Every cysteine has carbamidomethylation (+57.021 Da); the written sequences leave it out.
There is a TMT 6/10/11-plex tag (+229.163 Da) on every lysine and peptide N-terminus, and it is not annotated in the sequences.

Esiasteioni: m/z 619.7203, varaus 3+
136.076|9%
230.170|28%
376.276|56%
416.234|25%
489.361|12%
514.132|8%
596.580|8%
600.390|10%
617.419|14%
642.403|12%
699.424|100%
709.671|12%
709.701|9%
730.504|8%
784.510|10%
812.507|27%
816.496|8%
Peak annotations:
- y1 +K, 376.276
- y2 +L, 489.361
- y3 +Q, 617.419
- y4 +L, 730.504
- b2 +AD, 416.234
- b4 +LL, 642.403
- b5 +G, 699.424
- b6 +I, 812.507
- y3-NH3, 600.390
- a6, 784.510
- intact tag, 230.170
Proposed peptide: ADLLGIVSELQLK
Conf.: firm
Modified residues: only the fixed ones; Formula: C79[13C]8H151N17[15N]2O24; Theoretical neutral mass: 1856.1388 Da; Precursor mass error: +0.1 ppm; Intensity explained: 85%; Bonds covered: 8 of 12; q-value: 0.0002; Protein's organism: Mus musculus; Neutral mass: 1856.139 Da

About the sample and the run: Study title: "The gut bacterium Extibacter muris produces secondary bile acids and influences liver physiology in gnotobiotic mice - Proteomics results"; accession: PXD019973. The sample analysed here came from Mus musculus. Sample conditions: material: liver. Peptides were generated by digestion with trypsin. Spectra were acquired on Q Exactive HF.